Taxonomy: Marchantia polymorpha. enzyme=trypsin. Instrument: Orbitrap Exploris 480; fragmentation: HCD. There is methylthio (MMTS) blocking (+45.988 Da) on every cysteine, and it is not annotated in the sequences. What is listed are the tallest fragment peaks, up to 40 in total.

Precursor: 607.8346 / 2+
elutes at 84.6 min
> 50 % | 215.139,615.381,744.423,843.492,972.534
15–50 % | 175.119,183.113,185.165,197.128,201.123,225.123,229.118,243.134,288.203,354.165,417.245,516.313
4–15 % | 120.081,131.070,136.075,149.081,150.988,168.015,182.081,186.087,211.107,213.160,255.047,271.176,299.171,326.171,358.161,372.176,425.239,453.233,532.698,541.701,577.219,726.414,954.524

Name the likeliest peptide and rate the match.
#1 ELEVEVVELR (prob. 0.99)

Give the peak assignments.
175.119 = y1 | 201.123 = internal EV-CO | 211.107 = internal EV-H2O | 215.139 = a2 | 225.123 = b2-H2O | 229.118 = internal EV | 243.134 = b2 | 271.176 = y2-NH3 | 288.203 = y2 | 354.165 = b3-H2O | 358.161 = internal EVE | 372.176 = b3 | 417.245 = y3 | 453.233 = b4-H2O | 516.313 = y4 | 615.381 = y5 | 726.414 = y6-H2O | 744.423 = y6 | 843.492 = y7 | 954.524 = y8-H2O | 972.534 = y8

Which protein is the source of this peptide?
Protein CHUP1, chloroplastic (AXG93_1593s1130, A0A176WMQ7), residues 356 to 365.

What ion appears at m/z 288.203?
Ion: y2. m/z: 288.203. Corresponds to the last 2 residues (LR), charge 1+.